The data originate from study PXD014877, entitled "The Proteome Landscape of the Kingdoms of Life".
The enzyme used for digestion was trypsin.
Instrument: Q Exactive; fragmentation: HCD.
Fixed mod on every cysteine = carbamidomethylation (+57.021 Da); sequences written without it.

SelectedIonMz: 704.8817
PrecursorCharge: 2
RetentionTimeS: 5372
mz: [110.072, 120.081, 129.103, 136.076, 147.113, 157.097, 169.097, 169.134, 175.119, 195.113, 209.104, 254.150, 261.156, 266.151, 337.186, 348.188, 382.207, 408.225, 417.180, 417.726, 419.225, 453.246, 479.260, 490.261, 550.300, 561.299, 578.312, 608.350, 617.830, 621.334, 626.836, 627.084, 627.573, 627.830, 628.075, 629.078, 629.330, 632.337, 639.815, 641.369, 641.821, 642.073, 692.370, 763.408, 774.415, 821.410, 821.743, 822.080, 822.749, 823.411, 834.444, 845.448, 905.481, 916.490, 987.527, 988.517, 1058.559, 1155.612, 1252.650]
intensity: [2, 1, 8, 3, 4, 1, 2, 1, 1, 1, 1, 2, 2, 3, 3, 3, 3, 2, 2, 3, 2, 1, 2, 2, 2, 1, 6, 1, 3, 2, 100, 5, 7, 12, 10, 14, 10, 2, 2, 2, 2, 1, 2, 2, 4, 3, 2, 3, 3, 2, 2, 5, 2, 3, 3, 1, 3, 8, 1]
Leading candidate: GVPPAAAAAAAAAASNK (99%)
Formula: C60H101N19O20 | Error: +1.3 ppm | Bond coverage: 14 of 16 | Protein: Terminal nucleotidyltransferase 4B (PAPD5, A0A1D5PH78) | Protein positions: 105-121 | Taxon: Gallus gallus | Precursor neutral mass: 1407.749 Da
Marked peaks:
| m/z | ion |
|---|---|
| 129.10 | a2 |
| 147.11 | y1 |
| 157.10 | b2 |
| 169.10 | internal-PA |
| 195.11 | internal-PP |
| 254.15 | b3 |
| 261.16 | y2 |
| 266.15 | internal-PPA |
| 337.19 | internal-PPAA |
| 348.19 | y3 |
| 382.21 | internal-PAAAA |
| 408.23 | internal-PPAAA |
| 419.23 | y4 |
| 453.25 | internal-PAAAAA |
| 479.26 | internal-PPAAAA |
| 490.26 | y5 |
| 561.30 | y6 |
| 578.31 | y14²⁺ |
| 617.83 | y15-H2O²⁺ |
| 626.84 | y15²⁺ |
| 632.34 | y7 |
| 774.42 | y9 |
| 845.45 | y10 |
| 916.49 | y11 |
| 987.53 | y12 |
| 1058.56 | y13 |
| 1155.61 | y14 |